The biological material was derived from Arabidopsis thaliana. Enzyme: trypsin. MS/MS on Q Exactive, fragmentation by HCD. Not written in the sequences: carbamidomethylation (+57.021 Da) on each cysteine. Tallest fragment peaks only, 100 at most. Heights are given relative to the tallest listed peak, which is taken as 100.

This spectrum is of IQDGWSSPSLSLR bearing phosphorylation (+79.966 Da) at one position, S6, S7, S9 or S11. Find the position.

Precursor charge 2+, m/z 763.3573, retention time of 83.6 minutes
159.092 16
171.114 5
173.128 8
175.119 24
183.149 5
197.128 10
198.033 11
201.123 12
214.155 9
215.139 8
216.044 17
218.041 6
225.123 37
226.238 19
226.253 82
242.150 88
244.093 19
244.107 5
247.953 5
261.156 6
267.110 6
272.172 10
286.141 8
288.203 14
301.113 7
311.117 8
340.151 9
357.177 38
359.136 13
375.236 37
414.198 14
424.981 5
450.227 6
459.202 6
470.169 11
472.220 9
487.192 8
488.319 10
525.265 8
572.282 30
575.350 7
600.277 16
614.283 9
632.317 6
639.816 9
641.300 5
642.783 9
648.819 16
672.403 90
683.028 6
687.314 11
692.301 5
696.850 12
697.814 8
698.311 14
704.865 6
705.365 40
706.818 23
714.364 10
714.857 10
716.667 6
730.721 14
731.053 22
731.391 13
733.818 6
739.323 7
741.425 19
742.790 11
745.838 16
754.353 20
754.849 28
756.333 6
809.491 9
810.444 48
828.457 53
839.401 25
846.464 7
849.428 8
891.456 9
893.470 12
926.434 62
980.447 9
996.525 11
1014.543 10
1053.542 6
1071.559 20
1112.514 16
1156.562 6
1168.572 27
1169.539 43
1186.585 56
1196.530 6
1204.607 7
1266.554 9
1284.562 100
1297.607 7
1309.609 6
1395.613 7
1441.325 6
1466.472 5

The modified residue is S7: IQDGWSS(ph)PSLSLR. The observation of b6 at 687.314 and y7 at 839.401 is consistent with S7 and inconsistent with S6. Evidence: y5 at 575.350 and y6 at 672.403. Fits S7. Does not fit S9. A modification at S7 accounts for y3 at 375.236, y4 at 488.319 and y6 at 672.403, whereas one at S11 does not.

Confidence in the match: 99%
Peak assignments:
175.12 y1
288.20 y2
375.24 y3
488.32 y4
575.35 y5
672.40 y6
839.40 y7
926.43 y8
1112.51 y9
1169.54 y10
1284.56 y11
642.78 y11(2+)
706.82 y12(2+)
242.15 b2
357.18 b3
414.20 b4
600.28 b5
687.31 b6
741.43 y7-98
828.46 y8-98
1014.54 y9-98
1071.56 y10-98
1186.59 y11-98
1266.55 y11-18
697.81 y12-18(2+)
225.12 b2-17
340.15 b3-17
756.33 b7-98
214.16 a2
572.28 a5
714.36 p-98(2+)
754.35 p-18(2+)
754.85 p-17(2+)
173.13 internal SL-28
201.12 internal SL
244.09 internal QD
244.11 internal GW
301.11 internal QDG
359.14 internal DGW
487.19 internal QDGW
159.09 imm(W)